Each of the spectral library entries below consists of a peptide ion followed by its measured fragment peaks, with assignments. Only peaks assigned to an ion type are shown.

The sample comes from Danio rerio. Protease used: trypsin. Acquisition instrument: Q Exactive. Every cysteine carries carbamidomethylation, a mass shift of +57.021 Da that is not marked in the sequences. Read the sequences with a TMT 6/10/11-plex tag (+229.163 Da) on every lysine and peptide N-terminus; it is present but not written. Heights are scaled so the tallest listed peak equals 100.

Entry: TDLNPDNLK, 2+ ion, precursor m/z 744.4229
212.10 ... 2 NP internal
230.17 ... 100 cleaved tag
303.22 ... 5 a1
327.13 ... 6 NPD internal
331.22 ... 8 b1
376.28 ... 43 y1
446.25 ... 54 b2
489.36 ... 7 y2
531.33 ... 6 a3
559.33 ... 12 b3
586.38 ... 2 y3-NH3
603.40 ... 21 y3
645.38 ... 8 a4
673.37 ... 25 b4
701.40 ... 2 y4-NH3
815.48 ... 20 y5
885.45 ... 7 b6
929.53 ... 3 y6
999.50 ... 6 b7
Confidence: 0.99